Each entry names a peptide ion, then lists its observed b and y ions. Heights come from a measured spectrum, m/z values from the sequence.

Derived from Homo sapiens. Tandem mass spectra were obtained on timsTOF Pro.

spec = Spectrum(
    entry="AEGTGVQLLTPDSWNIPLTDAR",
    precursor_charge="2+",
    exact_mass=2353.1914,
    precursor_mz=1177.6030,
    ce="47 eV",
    msms={246.1561: (0.67, "y_2"), 416.1776: (0.37, "b_5"), 462.2307: (0.51, "y_4"), 515.2460: (0.49, "b_6"), 643.3046: (0.34, "b_7"), 672.3675: (1.00, "y_6"), 756.3887: (0.33, "b_8"), 785.4516: (0.29, "y_7"), 869.4727: (0.48, "b_9"), 899.4945: (0.26, "y_8"), 970.5204: (0.54, "b_10"), 1085.5739: (0.19, "y_9"), 1182.6001: (0.48, "b_12"), 1384.6855: (0.38, "y_12"), 1485.7333: (0.36, "y_13"), 1598.8173: (0.27, "y_14"), 1682.8384: (0.20, "b_16")}
)

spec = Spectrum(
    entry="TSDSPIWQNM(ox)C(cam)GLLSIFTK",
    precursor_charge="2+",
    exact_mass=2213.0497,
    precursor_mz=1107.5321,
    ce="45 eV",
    msms={304.1139: (0.28, "b_3"), 395.2289: (0.69, "y_3"), 508.3130: (0.52, "y_4"), 595.3450: (0.80, "y_5"), 601.2828: (1.00, "b_6"), 708.4291: (0.63, "y_6"), 787.3621: (0.56, "b_7"), 878.5346: (0.62, "y_8"), 915.4207: (0.44, "b_8"), 1038.5652: (0.26, "y_9"), 1299.6436: (0.26, "y_11")}
)

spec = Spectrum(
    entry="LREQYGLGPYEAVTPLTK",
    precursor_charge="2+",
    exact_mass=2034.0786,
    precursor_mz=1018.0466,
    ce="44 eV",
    msms={248.1605: (0.52, "y_2"), 270.1924: (0.52, "b_2"), 361.2445: (0.57, "y_3"), 399.2350: (0.30, "b_3"), 458.2973: (1.00, "y_4"), 527.2936: (0.07, "b_4"), 559.3450: (0.34, "y_5"), 658.4134: (0.57, "y_6"), 690.3569: (0.55, "b_5"), 729.4505: (0.29, "y_7"), 747.3784: (0.50, "b_6"), 858.4931: (0.43, "y_8"), 860.4625: (0.17, "b_7"), 1118.6093: (0.27, "y_10"), 1306.6426: (0.31, "b_11"), 1476.7482: (0.22, "b_13"), 1577.7958: (0.23, "b_14")}
)

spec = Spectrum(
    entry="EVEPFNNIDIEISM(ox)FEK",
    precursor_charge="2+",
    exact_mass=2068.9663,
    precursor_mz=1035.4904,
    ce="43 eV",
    msms={229.1183: (1.00, "b_2"), 276.1554: (0.41, "y_2"), 358.1609: (0.53, "b_3"), 423.2238: (0.54, "y_3"), 455.2137: (0.24, "b_4"), 570.2592: (0.54, "y_4"), 602.2820: (0.38, "b_5"), 657.2913: (0.97, "y_5"), 716.3250: (0.09, "b_6"), 770.3753: (0.59, "y_6"), 830.3679: (0.43, "b_7"), 899.4179: (0.53, "y_7"), 943.4520: (0.73, "b_8"), 1012.5020: (0.93, "y_8"), 1058.4789: (0.54, "b_9"), 1127.5289: (0.50, "y_9"), 1171.5630: (0.28, "b_10"), 1240.6129: (0.40, "y_10"), 1300.6056: (0.34, "b_11"), 1354.6559: (0.24, "y_11"), 1468.6989: (0.37, "y_12"), 1615.7672: (0.09, "y_13")}
)

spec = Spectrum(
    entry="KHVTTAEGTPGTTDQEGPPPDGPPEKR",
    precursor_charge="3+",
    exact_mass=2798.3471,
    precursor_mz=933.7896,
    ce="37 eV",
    msms={266.1612: (0.33, "b_2"), 365.2296: (0.27, "b_3"), 432.2565: (0.59, "y_3"), 466.2773: (0.25, "b_4"), 496.7616: (0.41, "y_9(2+)"), 529.3093: (0.08, "y_4"), 545.2880: (0.68, "y_10(2+)"), 567.3250: (0.34, "b_5"), 573.7988: (0.44, "y_11(2+)"), 638.3621: (0.31, "b_6"), 683.3835: (0.31, "y_6"), 702.3493: (0.85, "y_13(2+)"), 767.4046: (0.10, "b_7"), 798.4105: (0.32, "y_7"), 827.3894: (1.00, "b_16(2+)"), 855.9001: (0.84, "b_17(2+)"), 925.4738: (0.47, "b_9"), 952.9529: (0.32, "b_19(2+)"), 992.5160: (0.45, "y_9"), 1016.9822: (0.42, "y_20(2+)"), 1058.9927: (0.90, "b_21(2+)"), 1081.5034: (0.48, "y_21(2+)"), 1089.5687: (0.17, "y_10"), 1218.0697: (0.50, "y_24(2+)"), 1249.0775: (0.18, "b_25(2+)"), 1267.6039: (0.37, "y_25(2+)"), 1313.1250: (0.47, "b_26(2+)"), 1336.1333: (0.42, "y_26(2+)"), 1396.6703: (0.43, "b_14")}
)

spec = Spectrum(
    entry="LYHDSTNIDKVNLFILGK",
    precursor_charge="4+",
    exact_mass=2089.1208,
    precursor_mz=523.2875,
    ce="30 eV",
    msms={204.1343: (0.49, "y_2"), 265.1239: (0.29, "b_4(2+)"), 317.2183: (0.36, "y_3"), 414.2136: (0.42, "b_3"), 416.1852: (0.36, "b_7(2+)"), 430.3024: (0.63, "y_4"), 516.3342: (0.41, "y_9(2+)"), 529.2405: (0.26, "b_4"), 530.2407: (0.28, "b_9(2+)"), 573.8477: (0.35, "y_10(2+)"), 577.3708: (0.31, "y_5"), 616.2725: (0.44, "b_5"), 643.8224: (1.00, "b_11(2+)"), 690.4549: (0.38, "y_6"), 700.8439: (0.49, "b_12(2+)"), 717.3203: (0.42, "b_6"), 804.4978: (0.35, "y_7"), 831.3632: (0.35, "b_7"), 903.5662: (0.31, "y_8"), 944.4472: (0.44, "b_8"), 1059.4741: (0.27, "b_9")}
)